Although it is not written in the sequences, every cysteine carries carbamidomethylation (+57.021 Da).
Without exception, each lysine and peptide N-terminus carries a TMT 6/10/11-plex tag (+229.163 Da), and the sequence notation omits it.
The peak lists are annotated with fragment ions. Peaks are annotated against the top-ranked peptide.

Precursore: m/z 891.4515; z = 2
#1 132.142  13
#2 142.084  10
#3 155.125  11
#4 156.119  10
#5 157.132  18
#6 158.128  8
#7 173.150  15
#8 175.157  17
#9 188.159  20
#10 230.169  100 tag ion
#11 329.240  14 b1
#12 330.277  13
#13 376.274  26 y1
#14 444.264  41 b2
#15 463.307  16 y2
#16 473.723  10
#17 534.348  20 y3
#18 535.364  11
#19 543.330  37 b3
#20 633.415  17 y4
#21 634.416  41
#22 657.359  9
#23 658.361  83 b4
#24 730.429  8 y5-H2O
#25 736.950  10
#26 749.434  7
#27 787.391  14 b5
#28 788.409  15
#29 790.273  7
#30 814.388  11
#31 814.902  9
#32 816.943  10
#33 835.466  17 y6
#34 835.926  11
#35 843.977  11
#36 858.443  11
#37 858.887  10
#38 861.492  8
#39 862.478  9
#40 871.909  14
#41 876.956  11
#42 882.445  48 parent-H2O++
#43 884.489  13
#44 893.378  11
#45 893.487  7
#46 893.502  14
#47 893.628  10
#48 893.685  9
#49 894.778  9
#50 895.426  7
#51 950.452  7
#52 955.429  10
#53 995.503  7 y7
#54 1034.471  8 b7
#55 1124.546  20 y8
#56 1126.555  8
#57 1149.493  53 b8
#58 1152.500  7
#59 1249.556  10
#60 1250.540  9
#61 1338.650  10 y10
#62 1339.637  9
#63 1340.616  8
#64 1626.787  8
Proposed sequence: VDVDECSDVASK
Estimated probability: 99%
PTMs: only the fixed ones
Monoisotopic mass: 1780.8919 Da
Backbone bonds with an ion: 11 of 11
Neutral mass: 1780.888 Da

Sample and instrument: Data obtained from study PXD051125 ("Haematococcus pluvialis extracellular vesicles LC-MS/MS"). Proteolysis was carried out with trypsin.